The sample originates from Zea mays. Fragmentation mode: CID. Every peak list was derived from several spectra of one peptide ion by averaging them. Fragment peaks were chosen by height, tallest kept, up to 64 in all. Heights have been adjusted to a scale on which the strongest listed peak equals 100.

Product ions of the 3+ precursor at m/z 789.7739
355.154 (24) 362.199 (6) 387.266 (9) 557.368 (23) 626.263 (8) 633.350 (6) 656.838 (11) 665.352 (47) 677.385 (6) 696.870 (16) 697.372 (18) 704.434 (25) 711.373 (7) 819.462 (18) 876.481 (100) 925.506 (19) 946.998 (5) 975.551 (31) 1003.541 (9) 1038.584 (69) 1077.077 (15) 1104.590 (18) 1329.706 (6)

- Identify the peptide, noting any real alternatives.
  1) TLFLLAHELPQEVGDFGILVR 0.99

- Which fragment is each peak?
  355.154 = internal PQE, 362.199 = b3, 387.266 = y3, 557.368 = y5, 626.263 = internal PQEVGD, 656.838 = y12-NH3^2, 665.352 = y12^2, 696.870 = b12^2, 697.372 = b12^2+i, 704.434 = y6, 819.462 = y7, 876.481 = y8, 925.506 = b8, 946.998 = y17^2, 975.551 = y9, 1003.541 = y18^2, 1038.584 = b9, 1077.077 = y19^2, 1104.590 = y10, 1329.706 = y12

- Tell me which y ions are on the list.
  y3, y5, y6, y7, y8, y9, y10, y12, y17, y18 and y19.

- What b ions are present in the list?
  b3, b8, b9 and b12.

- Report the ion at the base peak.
  That's y8 at m/z 876.481, in other words the last 8 residues (GDFGILVR), charge 1+.